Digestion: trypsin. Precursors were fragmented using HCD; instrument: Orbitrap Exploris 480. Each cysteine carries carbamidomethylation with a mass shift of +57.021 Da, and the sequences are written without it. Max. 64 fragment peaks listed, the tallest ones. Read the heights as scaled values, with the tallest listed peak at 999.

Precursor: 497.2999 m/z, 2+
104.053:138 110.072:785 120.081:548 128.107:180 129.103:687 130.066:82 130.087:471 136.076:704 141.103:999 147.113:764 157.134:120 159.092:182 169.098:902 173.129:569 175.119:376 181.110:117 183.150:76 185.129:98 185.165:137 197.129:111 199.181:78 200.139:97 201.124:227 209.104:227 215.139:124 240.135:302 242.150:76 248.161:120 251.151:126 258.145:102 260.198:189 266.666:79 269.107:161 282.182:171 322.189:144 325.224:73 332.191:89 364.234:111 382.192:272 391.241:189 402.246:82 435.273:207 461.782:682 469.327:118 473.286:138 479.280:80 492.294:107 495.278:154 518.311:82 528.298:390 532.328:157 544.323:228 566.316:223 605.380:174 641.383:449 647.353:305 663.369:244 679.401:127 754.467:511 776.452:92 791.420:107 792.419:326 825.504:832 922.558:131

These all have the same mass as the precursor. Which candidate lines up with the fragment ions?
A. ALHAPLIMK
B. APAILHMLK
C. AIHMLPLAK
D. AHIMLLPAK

Candidate B: APAILHMLK. b and y ions matched in the spectrum: 6 for A, 11 for B, 9 for C and 8 for D.

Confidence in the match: 0.99
Peak identities: imm M (104.053), imm H (110.072), y1-H2O (129.103), y1-NH3 (130.087), a2 (141.103), y1 (147.113), int. AI-CO (157.134), b2 (169.098), int. AI (185.129), b3 (240.135), int. LH (251.151), y2 (260.198), int. HM (269.107), int. PAI (282.182), int. ILH (364.234), int. LHM (382.192), y3 (391.241), y8++ (461.782), int. ILHM (495.278), y4 (528.298), int. PAILH (532.328), y5 (641.383), int. PAILHM (663.369), y6 (754.467), y7 (825.504), y8 (922.558)
Looks chimeric with: HALLGLLQK (2+, m/z 496.82): b2 (209.104), b3 (322.189), b4 (435.273), b5 (492.294), b6 (605.380)